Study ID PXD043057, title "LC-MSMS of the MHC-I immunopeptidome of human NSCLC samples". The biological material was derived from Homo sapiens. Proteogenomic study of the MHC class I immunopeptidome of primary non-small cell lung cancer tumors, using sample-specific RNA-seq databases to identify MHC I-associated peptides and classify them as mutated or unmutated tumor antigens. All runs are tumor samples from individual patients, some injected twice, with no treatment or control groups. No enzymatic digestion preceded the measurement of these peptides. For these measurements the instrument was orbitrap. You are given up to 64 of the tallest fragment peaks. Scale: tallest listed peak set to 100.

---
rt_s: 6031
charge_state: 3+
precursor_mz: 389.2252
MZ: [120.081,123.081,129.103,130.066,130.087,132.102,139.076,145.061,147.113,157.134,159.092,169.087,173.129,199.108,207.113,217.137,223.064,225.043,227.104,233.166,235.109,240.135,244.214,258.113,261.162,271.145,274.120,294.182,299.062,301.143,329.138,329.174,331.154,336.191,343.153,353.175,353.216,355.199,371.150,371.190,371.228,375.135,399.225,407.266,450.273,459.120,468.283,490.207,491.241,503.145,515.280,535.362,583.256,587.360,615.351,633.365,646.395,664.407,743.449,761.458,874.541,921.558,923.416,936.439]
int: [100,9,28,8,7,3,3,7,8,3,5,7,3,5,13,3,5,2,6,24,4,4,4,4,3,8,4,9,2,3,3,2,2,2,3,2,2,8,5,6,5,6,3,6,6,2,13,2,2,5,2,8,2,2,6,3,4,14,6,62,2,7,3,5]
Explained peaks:
147.113  y1
294.182  y2
407.266  y3
535.362  y4
664.407  y5
761.458  y6
874.541  y7
145.061  b2
129.103  y1-H2O
130.087  y1-NH3
646.395  y5-H2O
743.449  y6-H2O
274.120  b3-H2O
199.108  int(PE-CO)
207.113  int(SF-CO)
227.104  int(PE)
233.166  int(FL-CO)
235.109  int(SF)
261.162  int(FL)
355.199  int(PEK)
371.228  int(EKL)
468.283  int(LPEK)
615.351  int(PEKLF)
120.081  imm. F
Proposed sequence: GSFLPEKLFK
Confidence in the match: confident
Could also be: none in contention
Calculated mass: 1164.6543 Da; Explained intensity: 69%; Backbone bonds with an ion: 8 of 9; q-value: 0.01; From protein: Microtubule-actin cross-linking factor 1, isoforms 1/2/3/4/5 (MACF1, Q9UPN3); Precursor neutral mass: 1164.654 Da; Order taken from the database: G1-S2